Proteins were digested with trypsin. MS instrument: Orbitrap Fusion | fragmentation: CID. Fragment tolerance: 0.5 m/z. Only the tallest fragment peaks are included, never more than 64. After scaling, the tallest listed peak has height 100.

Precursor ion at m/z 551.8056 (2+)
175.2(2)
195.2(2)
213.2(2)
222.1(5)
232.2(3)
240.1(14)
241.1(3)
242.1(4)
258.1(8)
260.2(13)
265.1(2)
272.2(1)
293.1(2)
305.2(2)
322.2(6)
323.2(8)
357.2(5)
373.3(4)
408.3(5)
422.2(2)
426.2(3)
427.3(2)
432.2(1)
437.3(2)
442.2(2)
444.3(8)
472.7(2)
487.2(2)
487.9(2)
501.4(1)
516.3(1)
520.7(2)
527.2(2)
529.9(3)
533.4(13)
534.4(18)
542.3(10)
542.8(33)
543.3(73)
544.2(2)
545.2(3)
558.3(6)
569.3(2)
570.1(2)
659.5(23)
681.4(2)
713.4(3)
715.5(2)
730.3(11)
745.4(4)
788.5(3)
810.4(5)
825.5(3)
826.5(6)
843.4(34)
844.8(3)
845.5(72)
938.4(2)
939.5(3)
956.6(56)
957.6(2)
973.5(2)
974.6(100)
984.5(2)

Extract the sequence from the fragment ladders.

The neutral mass is 1101.597 Da for the 2+ precursor at m/z 551.8056.

From the C-terminus, the y series, with water plus one proton (19.018) as its origin:
y2 260.2: +241.2 = a mass that would fit K/Q + L/I
y3 373.3: +113.1 = L/I
y4 501.4: +128.1 = K/Q
y5 558.3: +56.9 = G
y6 659.5: +101.2 = T
y7 788.5: +129.0 = E
y8 845.5: +57.0 = G
y9 974.6: +129.1 = E
Whole peptide (MH+) minus the last y ion: 128.0 = K/Q

In the b series, reading runs from the N-terminus and begins at a proton (1.007):
b2 258.1: +257.1 = a mass that would fit A + W, or C(+57.02) + P, or E + K/Q, or R + T
b? 444.3: +186.2 = a mass that would fit W, or A + D, or E + G, or S + V
b? 545.2: +100.9 = T
b? 730.3: +185.1 = a mass that would fit A + N, or G + K/Q
b? 843.4: +113.1 = L/I
b? 956.6: +113.2 = L/I
Gap from the last b ion to MH+ - H2O: 128.0 = K/Q

Spectrum assigned to KEGETGQILK (calc. 1101.603 Da). Note that the steps do not separate L from I or K from Q.

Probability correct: 0.99
Assigned peaks:
260.2,y2+
373.3,y3+
501.4,y4+
558.3,y5+
659.5,y6+
788.5,y7+
845.5,y8+
974.6,y9+
258.1,b2+
444.3,b4+
545.2,b5+
730.3,b7+
843.4,b8+
956.6,b9+
240.1,b2-H2O+
426.2,b4-H2O+
713.4,b7-NH3+
825.5,b8-H2O+
826.5,b8-NH3+
939.5,b9-NH3+
543.3,p-H2O++